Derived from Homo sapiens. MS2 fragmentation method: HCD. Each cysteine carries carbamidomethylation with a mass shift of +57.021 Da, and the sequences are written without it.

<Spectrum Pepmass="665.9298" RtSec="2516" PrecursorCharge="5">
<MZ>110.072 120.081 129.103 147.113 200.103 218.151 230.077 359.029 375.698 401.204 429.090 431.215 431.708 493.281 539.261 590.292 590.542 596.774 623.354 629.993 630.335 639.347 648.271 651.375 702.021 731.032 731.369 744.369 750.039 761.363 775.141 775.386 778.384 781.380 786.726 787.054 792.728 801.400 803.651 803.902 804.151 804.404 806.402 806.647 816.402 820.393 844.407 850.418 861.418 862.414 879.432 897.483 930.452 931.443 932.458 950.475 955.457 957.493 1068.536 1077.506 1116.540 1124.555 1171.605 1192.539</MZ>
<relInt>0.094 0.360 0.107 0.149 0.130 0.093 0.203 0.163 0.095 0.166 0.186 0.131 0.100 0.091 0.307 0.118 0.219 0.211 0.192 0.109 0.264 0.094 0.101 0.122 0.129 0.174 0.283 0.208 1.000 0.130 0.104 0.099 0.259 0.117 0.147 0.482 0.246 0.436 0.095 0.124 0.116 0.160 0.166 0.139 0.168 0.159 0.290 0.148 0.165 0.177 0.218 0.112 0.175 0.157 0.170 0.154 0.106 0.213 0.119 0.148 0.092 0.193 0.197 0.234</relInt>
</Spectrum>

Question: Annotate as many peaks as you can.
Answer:
m/z 147.113: y1 +K
m/z 218.151: y2 +A
m/z 493.281: y4 +QF
m/z 630.335: y5 +H
m/z 801.400: y7 +GN
m/z 401.204: y7++
m/z 930.452: y8 +E
m/z 1077.506: y9 +F
m/z 539.261: y9++
m/z 1192.539: y10 +D
m/z 596.774: y10++
m/z 629.993: y16+++
m/z 702.021: y18+++ +SE
m/z 731.032: y19+++ +S
m/z 1124.555: y20++ +G
m/z 750.039: y20+++
m/z 792.728: y21+++ +Q
m/z 816.402: y22+++ +A
m/z 230.077: b2 +ND
m/z 778.384: b7
m/z 879.432: b8 +T
m/z 950.475: b9 +A
m/z 861.418: b24+++
m/z 129.103: y1-H2O
m/z 648.271: b6-NH3
m/z 761.363: b7-NH3
m/z 862.414: b8-NH3
m/z 431.708: b8-NH3++
m/z 932.458: b9-H2O
m/z 1116.540: b21-NH3++
m/z 200.103: int AQ
m/z 110.072: immonium H
m/z 120.081: immonium F
m/z 731.369: y19+++ isotope

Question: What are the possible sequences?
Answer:
* NDNIHALTAQGSSELRVDLVDFEGNHQFAK (confidence 99%)

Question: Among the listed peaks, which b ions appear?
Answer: b2, b7, b8, b9 and b24.